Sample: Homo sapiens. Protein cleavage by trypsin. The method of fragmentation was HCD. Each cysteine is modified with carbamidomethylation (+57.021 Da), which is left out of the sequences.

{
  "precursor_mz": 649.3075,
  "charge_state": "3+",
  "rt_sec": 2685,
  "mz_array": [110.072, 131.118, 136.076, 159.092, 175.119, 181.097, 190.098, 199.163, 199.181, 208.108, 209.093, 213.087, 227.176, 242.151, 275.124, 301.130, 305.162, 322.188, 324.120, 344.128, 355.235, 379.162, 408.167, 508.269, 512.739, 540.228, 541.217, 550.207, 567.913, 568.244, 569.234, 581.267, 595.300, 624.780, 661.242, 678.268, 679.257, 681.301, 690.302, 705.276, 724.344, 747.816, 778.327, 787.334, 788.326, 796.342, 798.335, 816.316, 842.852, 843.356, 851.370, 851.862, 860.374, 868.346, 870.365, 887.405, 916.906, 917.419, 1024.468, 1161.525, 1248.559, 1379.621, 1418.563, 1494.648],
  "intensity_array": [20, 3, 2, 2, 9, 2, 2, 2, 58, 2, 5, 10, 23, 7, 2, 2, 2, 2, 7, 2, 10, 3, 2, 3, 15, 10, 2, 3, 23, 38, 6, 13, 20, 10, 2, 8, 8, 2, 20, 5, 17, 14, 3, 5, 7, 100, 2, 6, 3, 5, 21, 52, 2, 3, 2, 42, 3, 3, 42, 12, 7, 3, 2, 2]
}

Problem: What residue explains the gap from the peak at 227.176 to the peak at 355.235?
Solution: That is a gap of 128.059, so it matches glutamine (Q) (residue mass 128.059).

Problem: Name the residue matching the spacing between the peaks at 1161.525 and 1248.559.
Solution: A difference of 87.034 is observed; it matches serine (S), residue mass 87.032.

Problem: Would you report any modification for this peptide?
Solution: Modifications to report: none.

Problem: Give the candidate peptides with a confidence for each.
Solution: LLQPDMSHHYESWFR
Confidence: very high

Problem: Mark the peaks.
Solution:
110.072 → imm H
136.076 → imm Y
159.092 → imm W
175.119 → y1
199.181 → a2
213.087 → internal PD
227.176 → b2
242.151 → internal LQ
275.124 → internal HH
301.130 → internal HY
305.162 → y2-NH3
322.188 → y2
344.128 → internal PDM
355.235 → b3
508.269 → y3
512.739 → y7++
581.267 → y8++
595.300 → y4
624.780 → y9++
681.301 → y10-H2O++
690.302 → y10++
705.276 → internal PDMSHH
724.344 → y5
747.816 → y11++
787.334 → y12-H2O++
796.342 → y12++
851.370 → y13-H2O++
851.862 → y13-NH3++
860.374 → y13++
887.405 → y6
916.906 → y14++
1024.468 → y7
1161.525 → y8
1248.559 → y9

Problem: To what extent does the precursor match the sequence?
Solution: The theoretical value, m/z 649.3053, yields a relative error of +3.4 ppm.

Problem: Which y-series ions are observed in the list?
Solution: y1, y2, y3, y4, y5, y6, y7, y8, y9, y10, y11, y12, y13 and y14.

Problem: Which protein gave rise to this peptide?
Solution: Transcription factor Sp6 (SP6, Q3SY56), residues 95 to 109.

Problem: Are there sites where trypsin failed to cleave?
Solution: No missed cleavages.